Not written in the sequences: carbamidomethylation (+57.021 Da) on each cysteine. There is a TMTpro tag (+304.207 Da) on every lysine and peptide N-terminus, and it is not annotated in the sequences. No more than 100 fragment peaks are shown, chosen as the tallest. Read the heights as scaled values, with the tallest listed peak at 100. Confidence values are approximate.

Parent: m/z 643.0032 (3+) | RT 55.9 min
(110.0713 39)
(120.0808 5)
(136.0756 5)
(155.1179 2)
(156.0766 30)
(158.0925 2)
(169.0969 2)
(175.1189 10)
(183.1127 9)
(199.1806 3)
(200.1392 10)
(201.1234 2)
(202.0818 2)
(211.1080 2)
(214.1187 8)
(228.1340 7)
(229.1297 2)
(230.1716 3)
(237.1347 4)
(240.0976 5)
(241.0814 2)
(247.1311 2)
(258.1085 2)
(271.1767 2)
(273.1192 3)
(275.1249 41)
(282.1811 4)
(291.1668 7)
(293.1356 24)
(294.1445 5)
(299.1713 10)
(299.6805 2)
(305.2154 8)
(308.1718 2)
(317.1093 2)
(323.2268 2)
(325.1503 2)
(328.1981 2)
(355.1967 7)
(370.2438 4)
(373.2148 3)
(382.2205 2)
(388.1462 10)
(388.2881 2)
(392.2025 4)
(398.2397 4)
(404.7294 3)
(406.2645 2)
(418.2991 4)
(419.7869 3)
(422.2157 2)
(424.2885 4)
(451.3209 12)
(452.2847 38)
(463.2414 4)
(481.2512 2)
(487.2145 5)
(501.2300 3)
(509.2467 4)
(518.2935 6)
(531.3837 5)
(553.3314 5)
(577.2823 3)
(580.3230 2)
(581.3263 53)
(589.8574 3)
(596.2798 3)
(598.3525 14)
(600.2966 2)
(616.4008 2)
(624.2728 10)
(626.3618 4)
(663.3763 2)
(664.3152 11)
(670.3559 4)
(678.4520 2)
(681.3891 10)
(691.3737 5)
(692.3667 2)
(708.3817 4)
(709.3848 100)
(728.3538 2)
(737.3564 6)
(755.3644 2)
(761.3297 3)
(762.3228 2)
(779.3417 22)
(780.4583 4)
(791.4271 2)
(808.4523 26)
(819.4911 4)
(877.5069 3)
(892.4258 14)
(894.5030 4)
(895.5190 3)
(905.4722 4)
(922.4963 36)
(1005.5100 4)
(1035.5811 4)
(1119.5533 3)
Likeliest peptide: FEQVNLLDSNAVHH
ID confidence: 99%
Modifications: only the fixed ones | Elemental formula: C79[13C]7H132N22[15N]2O26 | Monoisotopic mass: 1925.9920 Da | Explained intensity: 72% | Bonds covered: 13 of 13 | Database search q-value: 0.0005 | Source protein: Methionine adenosyltransferase 2 subunit beta (MAT2B, Q9NZL9) | Species: Homo sapiens | Peptide ends: one end was not made by the enzyme | Order not fixed by the main ion series: none
What each peak is:
y1: 156.0766
y2: 293.1356
y3: 392.2025
y4: 463.2414
y5: 577.2823
y6: 664.3152
y7: 779.3417
y8: 892.4258
y9: 1005.5100
y10: 1119.5533
b1: 452.2847
b2: 581.3263
b3: 709.3848
b4: 808.4523
b5: 922.4963
b6: 1035.5811
y2-18: 275.1249
y7-18: 761.3297
y7-17: 762.3228
b3-18: 691.3737
b4-17: 791.4271
b5-17: 905.4722
a1: 424.2885
a2: 553.3314
a3: 681.3891
a4: 780.4583
a5: 894.5030
internal QV-28: 200.1392
internal SN: 202.0818
internal VN: 214.1187
internal QV: 228.1340
internal VH: 237.1347
internal EQ-18: 240.0976
internal EQ: 258.1085
internal SNA: 273.1192
internal AVH: 308.1718
internal DSN: 317.1093
internal DSNA: 388.1462
internal NAVH: 422.2157
imm. H: 110.0713
imm. F: 120.0808
intact tag: 305.2154

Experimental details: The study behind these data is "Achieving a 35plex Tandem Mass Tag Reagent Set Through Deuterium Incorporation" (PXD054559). The biological material was derived from Homo sapiens. Experimental condition: material: cells. The digesting enzyme was trypsin. The data were collected using HCD fragmentation.